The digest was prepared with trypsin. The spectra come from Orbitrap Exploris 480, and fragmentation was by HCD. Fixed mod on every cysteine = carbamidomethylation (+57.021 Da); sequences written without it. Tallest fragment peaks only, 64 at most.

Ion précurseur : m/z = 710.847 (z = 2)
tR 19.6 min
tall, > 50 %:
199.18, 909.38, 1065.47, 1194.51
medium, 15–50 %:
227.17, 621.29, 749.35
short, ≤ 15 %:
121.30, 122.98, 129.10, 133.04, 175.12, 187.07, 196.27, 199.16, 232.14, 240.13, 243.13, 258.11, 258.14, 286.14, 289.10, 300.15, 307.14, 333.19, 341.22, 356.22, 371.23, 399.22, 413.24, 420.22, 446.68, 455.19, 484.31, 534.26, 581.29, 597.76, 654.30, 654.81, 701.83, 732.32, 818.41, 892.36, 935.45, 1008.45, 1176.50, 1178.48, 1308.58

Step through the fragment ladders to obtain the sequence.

The 2+ precursor at m/z 710.847 corresponds to a neutral mass of 1419.679 Da.

y series, C-terminal end first, starting from the mass of water plus a proton (19.018):
y1 175.12: +156.10 = R
y2 232.14: +57.02 = G
y3 333.19: +101.05 = T
y4 420.22: +87.03 = S
y5 534.26: +114.04 = N
y6 621.29: +87.03 = S
y7 749.35: +128.06 = Q
y8 909.38: +160.03 = C(+57.02)
y9 1008.45: +99.07 = V
y10 1065.47: +57.02 = G
y11 1194.51: +129.04 = E
The last y ion falls 226.18 short of MH+, which corresponds to a gap consistent with L/I + L/I

b ions in order from the N-terminus, measured from a proton (1.007):
b2 227.17: +226.16 = a gap consistent with L/I + L/I
b3 356.22: +129.05 = E
b4 413.24: +57.02 = G

Combined: <gap 226.16>EGVCQSNSTGR. These steps give only the mass of each gap.

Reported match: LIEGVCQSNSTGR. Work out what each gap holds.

LI accounts for the 226.16 gap (calc. 226.168).
The peptide's calculated mass is 1419.678 Da.

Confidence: very strong
Matched peaks:
199.18  a2
909.38  y8
1194.51  y11
1065.47  y10
227.17  b2
621.29  y6
749.35  y7
1008.45  y9
1176.50  y11-H2O
455.19  y8++
413.24  b4
534.26  y5
399.22  int. IEGV
133.04  imm. C(cam)
175.12  y1
892.36  y8-NH3
356.22  b3
446.68  y8-NH3++
420.22  y4
187.07  int. EG
732.32  y7-NH3
597.76  y11++
300.15  int. IEG
333.19  y3
232.14  y2
289.10  int. CQ
701.83  precursor-H2O++
243.13  int. IE
286.14  int. EGV
654.30  y12++